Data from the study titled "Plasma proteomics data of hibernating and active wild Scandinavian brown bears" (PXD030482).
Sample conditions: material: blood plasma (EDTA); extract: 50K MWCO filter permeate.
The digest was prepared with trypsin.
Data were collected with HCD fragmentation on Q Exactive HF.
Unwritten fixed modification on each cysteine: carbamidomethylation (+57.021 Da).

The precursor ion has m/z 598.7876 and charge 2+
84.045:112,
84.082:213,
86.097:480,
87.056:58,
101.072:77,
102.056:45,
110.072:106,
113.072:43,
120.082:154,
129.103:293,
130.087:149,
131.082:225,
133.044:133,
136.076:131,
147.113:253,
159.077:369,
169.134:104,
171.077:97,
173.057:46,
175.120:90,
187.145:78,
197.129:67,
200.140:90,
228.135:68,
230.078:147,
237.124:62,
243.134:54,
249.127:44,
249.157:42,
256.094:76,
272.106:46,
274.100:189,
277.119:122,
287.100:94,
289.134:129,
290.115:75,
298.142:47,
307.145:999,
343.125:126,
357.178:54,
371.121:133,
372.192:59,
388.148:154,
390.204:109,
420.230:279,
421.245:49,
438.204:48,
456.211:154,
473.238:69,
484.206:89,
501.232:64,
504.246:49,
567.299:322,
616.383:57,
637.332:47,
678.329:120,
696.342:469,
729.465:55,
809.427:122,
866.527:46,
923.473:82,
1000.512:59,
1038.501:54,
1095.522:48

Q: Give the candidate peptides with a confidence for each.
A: TGDNIEFICK, near certain, 99%

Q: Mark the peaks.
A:
  84.05 imm(E-H2O)
  84.08 imm(K-NH3)
  86.10 imm(L/I)
  87.06 imm(N)
  102.06 imm(E)
  120.08 imm(F)
  129.10 y1-H2O
  130.09 y1-NH3
  131.08 a2
  133.04 imm(C(cam))
  147.11 y1
  159.08 b2
  173.06 int(GD)
  200.14 int(NI-CO)
  228.14 int(NI)
  230.08 int(DN)
  243.13 int(IE)
  249.13 int(EF-CO)
  256.09 b3-H2O
  277.12 int(EF)
  287.10 int(GDN)
  289.13 y2-H2O
  290.12 y2-NH3
  307.15 y2
  357.18 int(NIE)
  371.12 b4-NH3
  372.19 int(IEF-H2O)
  388.15 b4
  390.20 int(IEF)
  420.23 y3
  473.24 a5
  484.21 b5-NH3
  501.23 b5
  504.25 int(NIEF)
  567.30 y4
  678.33 y5-H2O
  696.34 y5
  809.43 y6
  923.47 y7
  1038.50 y8
  1095.52 y9

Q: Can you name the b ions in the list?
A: b2, b4 and b5.

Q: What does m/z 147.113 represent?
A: The peak at m/z 147.113 is assigned to y1, which represents the last residue (K), charge 1+.

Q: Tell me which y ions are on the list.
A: y1, y2, y3, y4, y5, y6, y7, y8 and y9.

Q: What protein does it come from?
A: LOW QUALITY PROTEIN: complement factor H-like (LOC103669361, A0A384CM87, Ursus maritimus), residues 716 to 725 (other genes whose proteins hold it: 2).